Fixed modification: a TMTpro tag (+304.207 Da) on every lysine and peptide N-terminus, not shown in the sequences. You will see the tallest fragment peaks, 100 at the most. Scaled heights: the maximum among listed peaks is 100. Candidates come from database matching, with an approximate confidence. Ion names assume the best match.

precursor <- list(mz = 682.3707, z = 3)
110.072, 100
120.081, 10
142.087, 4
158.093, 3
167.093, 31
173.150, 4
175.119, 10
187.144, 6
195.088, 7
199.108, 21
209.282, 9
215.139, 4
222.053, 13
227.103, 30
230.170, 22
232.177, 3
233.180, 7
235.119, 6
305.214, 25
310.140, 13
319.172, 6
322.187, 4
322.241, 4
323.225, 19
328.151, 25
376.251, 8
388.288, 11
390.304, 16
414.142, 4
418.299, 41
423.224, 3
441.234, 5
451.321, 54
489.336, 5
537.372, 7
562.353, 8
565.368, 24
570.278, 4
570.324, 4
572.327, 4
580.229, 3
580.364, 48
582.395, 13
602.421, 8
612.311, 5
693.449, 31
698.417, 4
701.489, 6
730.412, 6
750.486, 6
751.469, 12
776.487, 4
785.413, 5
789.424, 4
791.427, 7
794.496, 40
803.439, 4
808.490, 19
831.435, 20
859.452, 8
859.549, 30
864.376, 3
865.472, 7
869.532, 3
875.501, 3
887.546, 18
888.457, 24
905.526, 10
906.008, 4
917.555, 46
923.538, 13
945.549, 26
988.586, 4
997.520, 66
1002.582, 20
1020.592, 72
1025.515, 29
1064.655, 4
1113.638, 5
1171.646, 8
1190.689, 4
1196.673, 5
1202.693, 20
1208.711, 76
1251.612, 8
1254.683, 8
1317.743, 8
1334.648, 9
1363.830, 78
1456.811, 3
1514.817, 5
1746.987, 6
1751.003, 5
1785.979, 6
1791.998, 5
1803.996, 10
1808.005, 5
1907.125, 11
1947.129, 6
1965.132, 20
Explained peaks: 110.072 imm. H | 305.214 intact tag | 310.140 int(PET-H2O) | 328.151 int(PET) | 441.234 int(LPET) | 451.321 y1 | 562.353 y2-H2O | 570.278 int(PETLE) | 580.364 y2 | 693.449 y3 | 776.487 y4-H2O | 794.496 y4 | 905.526 y5-H2O | 923.538 y5 | 997.520 a6 | 1002.582 y6-H2O | 1020.592 y6 | 1025.515 b6 | 1202.693 y8-H2O | 1251.612 b8 | 1334.648 b9-H2O
ID: DMHHSLPETLEK 0.99
Modifications: only the fixed ones; Formula: C77[13C]14H147N19[15N]4O27S; Calculated mass: 2044.0909 Da; Precursor error: -0.3 ppm; Intensity explained: 39%; Organism: Homo sapiens; Precursor neutral mass: 2044.090 Da; Residues the ladder does not order: D1-L6

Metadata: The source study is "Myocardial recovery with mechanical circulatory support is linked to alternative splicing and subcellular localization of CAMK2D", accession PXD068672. Sample organism: Homo sapiens. Conditions of this sample: material: left ventricular myocardium. The digest was prepared with trypsin. These spectra were measured on Q Exactive HF-X. The peak lists were processed by MaxQuant, which moves fragments of known charge to their 1+ m/z.